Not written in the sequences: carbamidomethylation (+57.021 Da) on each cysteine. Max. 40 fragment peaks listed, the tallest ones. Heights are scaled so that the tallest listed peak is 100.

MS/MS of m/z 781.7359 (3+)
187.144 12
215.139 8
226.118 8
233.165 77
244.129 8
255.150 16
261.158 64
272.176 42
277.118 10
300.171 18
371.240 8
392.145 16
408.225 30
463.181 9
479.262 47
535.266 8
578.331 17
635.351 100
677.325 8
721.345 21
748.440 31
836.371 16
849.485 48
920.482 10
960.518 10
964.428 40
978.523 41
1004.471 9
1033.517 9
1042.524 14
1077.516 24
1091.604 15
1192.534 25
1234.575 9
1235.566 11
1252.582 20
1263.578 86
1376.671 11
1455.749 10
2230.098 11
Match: IFEDAGAGKDFTLETIGVAFNK
How sure: 0.99
Also possible: nothing close
Modified residues: none | Chemical formula: C107H163N25O34 | Monoisotopic mass: 2342.1794 Da | Bonds covered: 11 of 21 | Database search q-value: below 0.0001 | From protein: S-adenosyl-L-methionine-dependent methyltransferase (SMACR_06796, A0A8S8ZM04) | Organism: Sordaria macrospora | Stretches of unproven order: E3-D10, F11-T12, F20-K22
Fragment annotation: 635.35 [y6], 233.17 [a2], 261.16 [b2], 849.49 [y8], 479.26 [y4], 978.52 [y9], 748.44 [y7], 408.23 [y3], 1252.58 [b12], 578.33 [y5], 392.15 [int(FED)], 1091.60 [y10], 187.14 [int(TL-CO)], 1235.57 [b12-NH3], 2230.10 [y21], 277.12 [int(FE)], 960.52 [y9-H2O], 1033.52 [b20-NH3++], 1234.58 [b12-H2O], 1004.47 [b10], 463.18 [int(FEDA)], 215.14 [int(TL)], 244.13 [y2-NH3]
Another precursor seems to contribute: WLADIQDWCISR, charge 2, m/z 781.87; its peaks: 300.17 [b2], 535.27 [y4], 721.35 [y5], 836.37 [y6], 964.43 [y7], 1077.52 [y8], 1192.53 [y9], 1263.58 [y10], 1376.67 [y11]

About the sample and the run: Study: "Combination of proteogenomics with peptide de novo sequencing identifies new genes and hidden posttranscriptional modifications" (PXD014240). The sample analysed here came from Sordaria macrospora. Recorded for this sample: strain: R19027 (wild type); genotype: wild type; genome: PRJNA391581; material: mycelium; time: 7 days; medium: BMM liquid medium; method: trypsin digestion, pH 8. The enzyme used for digestion was trypsin.